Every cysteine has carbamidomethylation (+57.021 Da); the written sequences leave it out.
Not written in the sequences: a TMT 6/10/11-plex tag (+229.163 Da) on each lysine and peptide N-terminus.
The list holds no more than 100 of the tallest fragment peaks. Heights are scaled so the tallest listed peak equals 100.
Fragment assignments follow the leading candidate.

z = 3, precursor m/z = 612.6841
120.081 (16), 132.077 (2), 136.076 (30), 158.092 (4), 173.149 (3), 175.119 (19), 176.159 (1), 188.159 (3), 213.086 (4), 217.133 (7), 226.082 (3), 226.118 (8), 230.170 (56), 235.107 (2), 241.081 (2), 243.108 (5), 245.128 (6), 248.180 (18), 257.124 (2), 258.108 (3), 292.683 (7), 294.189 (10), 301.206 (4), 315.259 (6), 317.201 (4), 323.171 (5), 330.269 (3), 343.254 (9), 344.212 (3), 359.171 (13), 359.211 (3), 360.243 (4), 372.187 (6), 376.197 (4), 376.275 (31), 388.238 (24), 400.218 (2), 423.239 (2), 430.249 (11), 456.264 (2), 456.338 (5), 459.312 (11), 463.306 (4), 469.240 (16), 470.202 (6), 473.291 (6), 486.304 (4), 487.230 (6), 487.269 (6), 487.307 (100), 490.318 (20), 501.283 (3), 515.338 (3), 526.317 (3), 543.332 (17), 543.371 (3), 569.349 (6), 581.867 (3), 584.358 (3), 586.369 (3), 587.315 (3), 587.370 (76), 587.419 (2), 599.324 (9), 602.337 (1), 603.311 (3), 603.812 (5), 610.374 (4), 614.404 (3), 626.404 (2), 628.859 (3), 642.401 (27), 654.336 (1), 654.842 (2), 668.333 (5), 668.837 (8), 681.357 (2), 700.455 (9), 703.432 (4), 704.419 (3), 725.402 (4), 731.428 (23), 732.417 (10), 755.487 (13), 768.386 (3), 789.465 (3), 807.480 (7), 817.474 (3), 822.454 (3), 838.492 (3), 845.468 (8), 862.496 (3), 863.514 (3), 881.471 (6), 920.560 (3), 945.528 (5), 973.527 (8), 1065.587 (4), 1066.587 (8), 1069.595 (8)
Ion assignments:
376.275: y1 +K
490.318: y2 +N
587.370: y3 +P
294.189: y3^2
700.455: y4 +L
863.514: y5 +Y
317.201: b1 +S
388.238: b2 +A
487.307: b3 +V
584.358: b4 +P
731.428: b5 +F
845.468: b6 +N
973.527: b7 +Q
473.291: y2-NH3
360.243: a2
459.312: a3
703.432: a5
817.474: a6
945.528: a7
217.133: internal PF-CO
243.108: internal NQ
245.128: internal PF
359.171: internal PFN
487.230: internal PFNQ
120.081: imm F
136.076: imm Y
230.170: cleaved tag
Match: SAVPFNQYLPNK, probability 0.99
Modified residues: only the fixed ones | Chemical formula: C80[13C]8H136N18[15N]2O22 | Monoisotopic mass: 1835.0347 Da | Protein match: LIM and calponin homology domains-containing protein 1 (LIMCH1, Q9UPQ0) | Position in protein: 262-273 | Precursor neutral mass: 1835.030 Da | Order not fixed by the main ion series: none

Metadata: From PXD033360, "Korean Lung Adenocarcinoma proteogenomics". The sample under study is from Homo sapiens. Sample conditions: material: lung tissue; clinical group: never-smoker lung adenocarcinoma without EGFR or ALK alteration; extract: tryptic peptides, high-pH reversed-phase fraction, global proteome; fraction: 18. The digest was prepared with trypsin. Fragmentation by HCD; spectra measured on Q Exactive.